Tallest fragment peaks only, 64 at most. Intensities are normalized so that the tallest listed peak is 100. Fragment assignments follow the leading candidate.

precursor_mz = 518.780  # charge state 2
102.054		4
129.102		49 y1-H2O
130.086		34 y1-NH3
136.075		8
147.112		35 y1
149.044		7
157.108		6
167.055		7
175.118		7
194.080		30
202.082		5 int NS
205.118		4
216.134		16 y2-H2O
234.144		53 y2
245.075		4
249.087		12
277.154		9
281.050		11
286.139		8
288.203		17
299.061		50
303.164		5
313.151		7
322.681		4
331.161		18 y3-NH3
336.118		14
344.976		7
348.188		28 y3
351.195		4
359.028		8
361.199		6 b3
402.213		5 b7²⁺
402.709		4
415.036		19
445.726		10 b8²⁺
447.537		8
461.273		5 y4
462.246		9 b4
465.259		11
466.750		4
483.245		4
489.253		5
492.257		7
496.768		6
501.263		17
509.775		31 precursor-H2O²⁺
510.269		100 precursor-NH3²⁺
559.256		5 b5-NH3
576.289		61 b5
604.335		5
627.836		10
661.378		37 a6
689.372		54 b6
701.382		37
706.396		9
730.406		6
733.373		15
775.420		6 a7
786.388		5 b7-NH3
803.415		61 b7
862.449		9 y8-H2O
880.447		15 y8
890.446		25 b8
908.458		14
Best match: RGFTNINSK [firm, 99%]
PTMs: none; Molecular formula: C44H73N15O14; Explained intensity: 62%; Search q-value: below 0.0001; Source protein: Large ribosomal subunit protein uL15 (rplO, C0CVG8); Protein positions: 64-72; Organism: [Clostridium] asparagiforme; Precursor neutral mass: 1035.545 Da; Residues the ladder does not order: G2-F3

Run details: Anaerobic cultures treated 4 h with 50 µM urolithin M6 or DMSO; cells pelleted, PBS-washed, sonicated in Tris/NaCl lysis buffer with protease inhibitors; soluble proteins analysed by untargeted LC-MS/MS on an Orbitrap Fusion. Sample details: material: cell lysate; treatment: vehicle (DMSO); time: 4 h. Proteolysis was carried out with trypsin. Measurements were performed with Orbitrap Fusion as the instrument.